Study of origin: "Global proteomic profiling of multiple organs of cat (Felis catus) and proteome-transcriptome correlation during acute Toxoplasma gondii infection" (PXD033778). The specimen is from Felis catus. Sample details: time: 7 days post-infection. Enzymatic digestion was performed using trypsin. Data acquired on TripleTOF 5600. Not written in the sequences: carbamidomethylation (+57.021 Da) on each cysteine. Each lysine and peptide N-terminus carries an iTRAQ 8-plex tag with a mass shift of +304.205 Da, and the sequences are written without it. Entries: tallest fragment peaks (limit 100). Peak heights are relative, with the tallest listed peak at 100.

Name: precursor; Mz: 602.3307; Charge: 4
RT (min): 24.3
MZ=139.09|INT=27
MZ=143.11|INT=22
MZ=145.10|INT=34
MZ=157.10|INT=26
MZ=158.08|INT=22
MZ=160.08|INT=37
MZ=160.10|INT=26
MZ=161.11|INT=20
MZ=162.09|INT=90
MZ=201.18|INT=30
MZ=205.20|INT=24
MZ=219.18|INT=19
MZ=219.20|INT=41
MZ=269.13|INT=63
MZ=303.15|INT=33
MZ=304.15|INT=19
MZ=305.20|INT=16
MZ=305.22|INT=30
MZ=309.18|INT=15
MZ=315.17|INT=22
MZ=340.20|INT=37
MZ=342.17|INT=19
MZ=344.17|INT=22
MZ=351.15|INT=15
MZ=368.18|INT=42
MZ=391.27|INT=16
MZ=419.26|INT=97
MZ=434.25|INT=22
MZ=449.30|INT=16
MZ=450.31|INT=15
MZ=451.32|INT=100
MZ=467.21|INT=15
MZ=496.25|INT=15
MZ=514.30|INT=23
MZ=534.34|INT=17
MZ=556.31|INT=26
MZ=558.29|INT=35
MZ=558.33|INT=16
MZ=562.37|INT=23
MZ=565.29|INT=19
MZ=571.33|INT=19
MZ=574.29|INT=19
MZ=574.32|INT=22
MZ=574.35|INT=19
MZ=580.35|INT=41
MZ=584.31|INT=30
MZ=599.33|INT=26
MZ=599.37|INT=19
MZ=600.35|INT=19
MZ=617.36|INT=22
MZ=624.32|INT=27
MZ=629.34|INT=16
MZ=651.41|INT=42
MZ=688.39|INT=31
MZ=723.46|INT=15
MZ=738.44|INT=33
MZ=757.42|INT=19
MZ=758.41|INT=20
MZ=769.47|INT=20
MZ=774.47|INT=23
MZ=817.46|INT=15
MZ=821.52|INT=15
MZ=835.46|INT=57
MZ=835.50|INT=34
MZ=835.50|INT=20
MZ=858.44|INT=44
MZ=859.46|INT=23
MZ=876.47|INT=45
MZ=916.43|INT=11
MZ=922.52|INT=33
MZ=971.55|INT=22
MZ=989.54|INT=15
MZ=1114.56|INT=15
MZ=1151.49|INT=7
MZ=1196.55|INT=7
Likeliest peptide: NPTASTLPGGGVQSPSAEK
Confidence in the match: 0.99
Modifications: only the fixed ones
Elemental formula: C89[13C]14H172N28[15N]2O35
Monoisotopic mass: 2405.3012 Da
Mass error: -3.1 ppm
Matched intensity: 31%
Protein match: Golgi associated, gamma adaptin ear containing, ARF binding protein 2 (GGA2, A0ABI7ZPG7)
Position in protein: 433-451
Peak annotations: 315.17 is internal-VQS; 391.27 is a1; 419.26 is b1; 451.32 is y1; 580.35 is y2; 617.36 is b3; 651.41 is y3; 688.39 is b4; 738.44 is y4; 757.42 is b5-H2O; 758.41 is b5-NH3; 817.46 is y5-H2O; 835.50 is y5; 859.46 is b6-NH3; 876.47 is b6; 922.52 is y6; 971.55 is b7-H2O; 989.54 is b7